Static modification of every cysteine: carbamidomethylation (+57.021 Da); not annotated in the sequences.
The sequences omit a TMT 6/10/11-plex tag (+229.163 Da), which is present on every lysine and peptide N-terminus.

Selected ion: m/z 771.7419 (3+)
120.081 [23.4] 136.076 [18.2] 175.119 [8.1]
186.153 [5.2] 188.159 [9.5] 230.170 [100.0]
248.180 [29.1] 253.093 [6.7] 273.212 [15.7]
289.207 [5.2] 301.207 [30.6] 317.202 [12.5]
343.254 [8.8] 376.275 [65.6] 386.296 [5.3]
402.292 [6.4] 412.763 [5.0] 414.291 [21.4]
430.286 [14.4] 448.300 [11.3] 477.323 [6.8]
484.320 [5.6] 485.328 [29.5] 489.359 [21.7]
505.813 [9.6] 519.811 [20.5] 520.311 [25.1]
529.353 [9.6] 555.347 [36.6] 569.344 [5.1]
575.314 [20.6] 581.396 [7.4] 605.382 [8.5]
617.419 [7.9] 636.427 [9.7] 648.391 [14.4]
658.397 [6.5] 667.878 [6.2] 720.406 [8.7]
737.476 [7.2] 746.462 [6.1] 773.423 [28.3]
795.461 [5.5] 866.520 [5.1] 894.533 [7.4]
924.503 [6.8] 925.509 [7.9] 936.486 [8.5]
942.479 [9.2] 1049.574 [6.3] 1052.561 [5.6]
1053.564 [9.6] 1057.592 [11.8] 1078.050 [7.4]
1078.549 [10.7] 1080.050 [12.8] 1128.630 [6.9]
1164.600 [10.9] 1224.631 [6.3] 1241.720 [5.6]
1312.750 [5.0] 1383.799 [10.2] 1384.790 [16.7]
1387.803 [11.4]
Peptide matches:
#1 SIVEDYLDCIRDQTK [confident, 99%]
Intensity explained: 39%
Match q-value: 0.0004
Organism: Homo sapiens
Precursor neutral mass: 2312.204 Da
Order not fixed by the main ion series: C9-R11
Explained peaks: immonium Y (136.076); tag ion (230.170); a1 (289.207); b1 (317.202); y1 (376.275); a2 (402.292); b2 (430.286); y2 (477.323); b3 (529.353); y7^2+ (575.314); y3 (605.382); b4 (658.397); y4 (720.406); b5 (773.423); b6 (936.486); y13^2+ (942.479); b7 (1049.574); b8 (1164.600)

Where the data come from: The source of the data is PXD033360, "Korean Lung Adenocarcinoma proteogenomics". Taxon: Homo sapiens. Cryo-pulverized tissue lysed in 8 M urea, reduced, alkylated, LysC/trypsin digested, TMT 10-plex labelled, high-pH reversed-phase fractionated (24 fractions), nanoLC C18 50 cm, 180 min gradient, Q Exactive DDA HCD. Recorded for this sample: material: lung tissue; clinical group: never-smoker lung adenocarcinoma without EGFR or ALK alteration; extract: tryptic peptides, high-pH reversed-phase fraction, global proteome; fraction: 20. The proteins were cleaved with trypsin. Instrument: Q Exactive, HCD.